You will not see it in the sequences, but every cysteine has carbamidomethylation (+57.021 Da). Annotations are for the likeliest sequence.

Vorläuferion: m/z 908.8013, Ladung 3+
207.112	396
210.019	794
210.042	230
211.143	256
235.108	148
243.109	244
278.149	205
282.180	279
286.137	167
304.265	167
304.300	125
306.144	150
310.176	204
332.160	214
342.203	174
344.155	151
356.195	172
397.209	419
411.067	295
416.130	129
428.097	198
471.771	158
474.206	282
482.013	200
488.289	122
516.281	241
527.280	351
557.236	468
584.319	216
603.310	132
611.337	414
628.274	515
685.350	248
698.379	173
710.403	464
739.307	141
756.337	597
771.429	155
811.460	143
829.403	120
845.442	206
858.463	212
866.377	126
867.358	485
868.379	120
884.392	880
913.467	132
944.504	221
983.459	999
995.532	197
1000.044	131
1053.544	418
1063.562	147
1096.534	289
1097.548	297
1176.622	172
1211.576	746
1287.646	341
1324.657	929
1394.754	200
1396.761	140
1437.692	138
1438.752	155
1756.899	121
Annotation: a2 207.112; int. PL 211.143; b2 235.108; int. NQ 243.109; int. PLA 282.180; y2 310.176; b3 332.160; int. LEV 342.203; int. TNQ 344.155; int. NQI 356.195; y3 397.209; a5 488.289; b5 516.281; y4 557.236; b6 603.310; int. PLASLE 611.337; y5 628.274; b7-H2O 698.379; y6-NH3 739.307; y6 756.337; b8 845.442; y7-H2O 866.377; y7-NH3 867.358; y7 884.392; b9 944.504; y8 983.459; y9 1096.534; y10 1211.576; b12 1287.646; y11 1324.657
Assignment: AYPLASLEVTNQILDIVQQACSYK
Posterior probability: 99%
Modifications: only the fixed ones
Formula: C121H194N30O39S
Theoretical neutral mass: 2723.3840 Da
Precursor mass error: -0.7 ppm
Share of listed intensity explained: 59%
Bonds covered: 17 of 23
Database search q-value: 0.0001
Organism: Toxoplasma gondii
Measured neutral mass: 2723.382 Da

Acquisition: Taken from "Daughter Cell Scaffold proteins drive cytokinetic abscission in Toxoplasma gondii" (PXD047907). Source species: Toxoplasma gondii GT1. Sample conditions: material: tachyzoites. The digest was prepared with trypsin. Recorded on Q Exactive.